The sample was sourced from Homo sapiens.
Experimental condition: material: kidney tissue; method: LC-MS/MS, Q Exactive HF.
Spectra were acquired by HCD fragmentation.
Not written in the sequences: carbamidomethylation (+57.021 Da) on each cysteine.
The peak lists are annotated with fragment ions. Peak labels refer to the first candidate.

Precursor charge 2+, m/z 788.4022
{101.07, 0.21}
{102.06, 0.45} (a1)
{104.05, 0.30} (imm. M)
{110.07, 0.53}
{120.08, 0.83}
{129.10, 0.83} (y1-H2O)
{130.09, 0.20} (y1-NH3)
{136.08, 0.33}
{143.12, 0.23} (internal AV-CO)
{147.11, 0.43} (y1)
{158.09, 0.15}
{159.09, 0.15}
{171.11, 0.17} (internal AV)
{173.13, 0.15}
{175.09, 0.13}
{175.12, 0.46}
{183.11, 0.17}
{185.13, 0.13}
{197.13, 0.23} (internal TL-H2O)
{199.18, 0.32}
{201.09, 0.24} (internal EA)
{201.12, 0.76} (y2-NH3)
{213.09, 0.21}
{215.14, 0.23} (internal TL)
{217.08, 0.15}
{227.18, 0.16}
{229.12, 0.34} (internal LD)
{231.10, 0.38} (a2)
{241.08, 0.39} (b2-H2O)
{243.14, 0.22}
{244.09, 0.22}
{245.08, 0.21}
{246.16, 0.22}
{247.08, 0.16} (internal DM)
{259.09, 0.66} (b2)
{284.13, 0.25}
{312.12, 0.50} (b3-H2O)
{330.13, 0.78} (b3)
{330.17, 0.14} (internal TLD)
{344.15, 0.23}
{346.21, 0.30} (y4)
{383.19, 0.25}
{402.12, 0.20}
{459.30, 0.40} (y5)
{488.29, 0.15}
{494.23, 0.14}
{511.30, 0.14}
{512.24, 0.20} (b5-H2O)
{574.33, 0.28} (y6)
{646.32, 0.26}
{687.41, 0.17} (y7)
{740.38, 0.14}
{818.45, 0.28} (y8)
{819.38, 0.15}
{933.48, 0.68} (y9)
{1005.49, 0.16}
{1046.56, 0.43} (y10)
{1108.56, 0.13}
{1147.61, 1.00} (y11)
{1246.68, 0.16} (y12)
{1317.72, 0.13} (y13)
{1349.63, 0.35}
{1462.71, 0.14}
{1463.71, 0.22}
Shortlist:
1. EEAVTLDMLDLGAAK | 0.99
Mods: none
Formula: C67H114N16O25S
Precursor mass error: +2.3 ppm
Bond coverage: 11 of 14
From protein: ATP synthase F(1) complex subunit delta, mitochondrial (ATP5F1D, P30049)
Order taken from the database: G12-A14